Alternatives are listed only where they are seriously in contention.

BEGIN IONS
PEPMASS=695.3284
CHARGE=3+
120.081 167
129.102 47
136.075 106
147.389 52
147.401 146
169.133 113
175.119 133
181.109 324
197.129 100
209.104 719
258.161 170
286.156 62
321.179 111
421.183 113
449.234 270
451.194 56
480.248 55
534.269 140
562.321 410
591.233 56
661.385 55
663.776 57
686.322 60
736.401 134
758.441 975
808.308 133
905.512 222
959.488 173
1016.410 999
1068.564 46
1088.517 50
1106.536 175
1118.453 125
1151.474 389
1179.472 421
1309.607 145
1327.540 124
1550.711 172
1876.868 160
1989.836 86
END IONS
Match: HAPDIHN[Deamidated]DDYFPVLGASSK (95%)
PTMs: deamidation on N7 | Elemental formula: C93H134N24O31 | Mass error: -0.6 ppm | Intensity explained: 75% | Backbone bonds with an ion: 11 of 18 | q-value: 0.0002 | Source protein: Protein CDV3 homolog (LOC113504094, A0A7E5WMP0) | Position in protein: 158-176 | Organism: Trichoplusia ni
Explained peaks: 120.08 imm. F, 129.10 y1-H2O, 136.08 imm. Y, 169.13 internal-PV-CO, 181.11 a2, 197.13 internal-PV, 209.10 b2, 321.18 y3, 421.18 b4, 449.23 y5, 451.19 b8^2, 534.27 b5, 562.32 y6, 661.39 y7, 663.78 b11^2, 758.44 y8, 905.51 y9, 1016.41 b9, 1068.56 y10, 1151.47 a10, 1179.47 b10, 1550.71 y14

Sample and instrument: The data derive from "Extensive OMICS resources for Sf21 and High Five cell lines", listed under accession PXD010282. Organisms in this study: Spodoptera frugiperda and Trichoplusia ni. Sample conditions: strain: High Five; material: cells; extract: tryptic peptides, high pH reversed-phase prefractionated; method: MaxQuant Andromeda peak list, HCD FTMS. Protein cleavage by trypsin. Fragments with a clear isotope pattern were recalculated as singly charged ions.